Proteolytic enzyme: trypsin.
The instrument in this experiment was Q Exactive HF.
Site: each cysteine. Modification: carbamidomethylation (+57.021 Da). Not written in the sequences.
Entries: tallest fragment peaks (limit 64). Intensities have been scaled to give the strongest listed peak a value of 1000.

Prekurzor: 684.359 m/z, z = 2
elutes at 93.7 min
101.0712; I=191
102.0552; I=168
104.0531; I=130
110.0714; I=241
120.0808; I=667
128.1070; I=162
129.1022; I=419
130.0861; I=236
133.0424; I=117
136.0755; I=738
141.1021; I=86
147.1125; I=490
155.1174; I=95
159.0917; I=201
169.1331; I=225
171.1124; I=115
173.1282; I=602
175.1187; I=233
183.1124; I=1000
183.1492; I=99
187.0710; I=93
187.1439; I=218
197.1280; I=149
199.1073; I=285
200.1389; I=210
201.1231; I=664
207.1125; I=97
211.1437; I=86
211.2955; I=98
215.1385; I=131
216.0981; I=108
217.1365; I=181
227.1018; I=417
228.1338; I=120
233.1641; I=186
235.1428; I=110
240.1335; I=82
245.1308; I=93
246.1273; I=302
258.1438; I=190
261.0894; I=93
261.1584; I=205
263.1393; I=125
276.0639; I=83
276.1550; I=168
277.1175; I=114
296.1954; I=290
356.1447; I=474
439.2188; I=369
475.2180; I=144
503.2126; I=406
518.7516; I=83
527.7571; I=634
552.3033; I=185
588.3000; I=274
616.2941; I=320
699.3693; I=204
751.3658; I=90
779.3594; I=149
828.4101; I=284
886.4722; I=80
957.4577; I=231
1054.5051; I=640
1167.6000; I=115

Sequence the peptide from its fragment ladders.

With m/z 684.359 and charge 2+, the precursor has a neutral mass of 1366.703 Da.

y ladder from the C-terminus, baseline water + proton = 19.018:
y1 147.1125: +128.0947 = K
y2 276.1550: +129.0425 = E
y3 439.2188: +163.0638 = Y
y4 552.3033: +113.0845 = L/I
y5 699.3693: +147.0660 = F
y6 828.4101: +129.0408 = E
y7 957.4577: +129.0476 = E
y8 1054.5051: +97.0474 = P
y9 1167.6000: +113.0949 = L/I
Gap between the last y ion and the whole peptide (MH+): 200.11 = perhaps L/I + S, or T + V (order unknown)

Sequence with mass gaps: [200.11]LPEEFLYEK. Read L as L or I.

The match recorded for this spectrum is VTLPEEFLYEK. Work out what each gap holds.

200.11: VT, 200.116 by calculation
The peptide's calculated mass is 1366.702 Da.

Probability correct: 0.99
Ions assigned: E immonium at 102.0552, F immonium at 120.0808, y1-H2O at 129.1022, y1-NH3 at 130.0861, Y immonium at 136.0755, y1 at 147.1125, a2 at 173.1282, b2-H2O at 183.1124, internal LP-CO at 183.1492, internal TL-CO at 187.1439, internal TL-H2O at 197.1280, internal PE-CO at 199.1073, b2 at 201.1231, internal LP at 211.1437, internal TL at 215.1385, internal PE at 227.1018, internal FL-CO at 233.1641, y2-H2O at 258.1438, internal FL at 261.1584, y2 at 276.1550, internal EF at 277.1175, b3-H2O at 296.1954, internal PEE at 356.1447, y3 at 439.2188, internal PEEF at 503.2126, y8-H2O^2 at 518.7516, y8^2 at 527.7571, y4 at 552.3033, internal PEEFL at 616.2941, y5 at 699.3693, internal PEEFLY at 779.3594, y6 at 828.4101, y7 at 957.4577, y8 at 1054.5051, y9 at 1167.6000